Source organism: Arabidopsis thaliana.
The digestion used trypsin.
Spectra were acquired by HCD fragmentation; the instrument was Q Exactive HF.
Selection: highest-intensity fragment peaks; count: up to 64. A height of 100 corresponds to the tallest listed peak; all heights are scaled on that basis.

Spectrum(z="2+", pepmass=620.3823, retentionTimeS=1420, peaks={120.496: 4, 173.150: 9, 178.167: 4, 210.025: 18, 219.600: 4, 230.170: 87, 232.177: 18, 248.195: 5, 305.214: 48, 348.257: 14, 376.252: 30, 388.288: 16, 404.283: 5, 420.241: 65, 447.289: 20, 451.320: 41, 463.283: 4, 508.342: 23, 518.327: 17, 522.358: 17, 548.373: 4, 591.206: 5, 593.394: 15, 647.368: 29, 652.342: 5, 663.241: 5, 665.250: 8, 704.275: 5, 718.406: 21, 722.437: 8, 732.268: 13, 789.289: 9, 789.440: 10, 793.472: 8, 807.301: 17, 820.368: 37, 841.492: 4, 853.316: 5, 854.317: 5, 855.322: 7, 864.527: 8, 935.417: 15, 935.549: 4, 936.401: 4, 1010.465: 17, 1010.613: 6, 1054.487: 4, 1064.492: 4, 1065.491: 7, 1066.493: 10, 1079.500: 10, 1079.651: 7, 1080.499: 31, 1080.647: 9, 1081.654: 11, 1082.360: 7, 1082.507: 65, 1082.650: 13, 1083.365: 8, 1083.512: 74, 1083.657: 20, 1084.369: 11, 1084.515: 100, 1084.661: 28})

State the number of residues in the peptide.
A total of 7 residues.

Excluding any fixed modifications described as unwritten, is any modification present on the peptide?
Yes, specifically a TMTpro tag on the N-terminus and a TMTpro tag on K7.

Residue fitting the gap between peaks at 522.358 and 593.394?
The match is alanine (A): gap 71.036, residue mass 71.037.

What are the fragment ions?
451.320: y1
522.358: y2
593.394: y3
722.437: y4
793.472: y5
376.252: b1
447.289: b2
518.327: b3
647.368: b4
718.406: b5
789.440: b6
348.257: a1
305.214: cleaved tag

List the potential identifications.
(+304.21)-AAAEAAK(+304.21) (near certain)

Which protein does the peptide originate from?
Proteasome subunit alpha type-7-B (PAD2, O24616), residues 237 to 243 (not unique: other genes encoding it, 4).

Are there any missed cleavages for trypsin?
No.

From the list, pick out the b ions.
b1, b2, b3, b4, b5 and b6.